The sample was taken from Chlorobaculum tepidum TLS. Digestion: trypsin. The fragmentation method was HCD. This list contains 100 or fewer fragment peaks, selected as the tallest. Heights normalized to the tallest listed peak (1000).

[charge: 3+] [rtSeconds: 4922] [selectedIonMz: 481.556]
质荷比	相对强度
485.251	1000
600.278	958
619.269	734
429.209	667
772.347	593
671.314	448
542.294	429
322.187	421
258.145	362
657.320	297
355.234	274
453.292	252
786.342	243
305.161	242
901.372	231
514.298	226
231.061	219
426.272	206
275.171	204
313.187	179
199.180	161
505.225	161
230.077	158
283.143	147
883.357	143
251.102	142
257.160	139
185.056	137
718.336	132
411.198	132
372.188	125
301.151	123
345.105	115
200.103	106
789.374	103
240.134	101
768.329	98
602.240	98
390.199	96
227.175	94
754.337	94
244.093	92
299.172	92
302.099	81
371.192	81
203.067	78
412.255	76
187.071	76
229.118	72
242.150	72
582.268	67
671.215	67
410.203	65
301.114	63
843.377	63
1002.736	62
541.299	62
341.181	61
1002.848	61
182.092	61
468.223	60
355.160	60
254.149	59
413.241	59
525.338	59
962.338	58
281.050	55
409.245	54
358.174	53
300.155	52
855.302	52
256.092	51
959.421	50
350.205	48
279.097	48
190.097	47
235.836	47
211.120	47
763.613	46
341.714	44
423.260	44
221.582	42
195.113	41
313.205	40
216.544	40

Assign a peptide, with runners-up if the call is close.
KGDAGIDDADYFR
Assignment confidence: 0.99

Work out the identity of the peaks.
int DA: 187.071
int DD-CO: 203.067
int ID: 229.118
int DD: 231.061
int AGI: 242.150
int GDA: 244.093
int DY-CO: 251.102
int DY: 279.097
b3-H2O: 283.143
int GDAG: 301.114
b3: 301.151
int DDA: 302.099
y2-NH3: 305.161
y2: 322.187
b4-NH3: 355.160
b4: 372.188
b5-H2O: 411.198
b5: 429.209
y3-NH3: 468.223
y3: 485.251
a6: 514.298
b6: 542.294
y4-H2O: 582.268
y4: 600.278
b7: 657.320
y5: 671.314
b8-H2O: 754.337
y6-H2O: 768.329
b8: 772.347
y6: 786.342
b9: 843.377
y7-H2O: 883.357
y7: 901.372

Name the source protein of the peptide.
NADH dehydrogenase I, 23 kDa subunit (ndhI, Q8KEB8), residues 33 to 45.

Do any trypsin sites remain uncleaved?
1 missed, following K1.

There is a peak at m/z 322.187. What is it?
Assignment for m/z 322.187: y2, i.e. the last 2 residues (FR), charge 1+.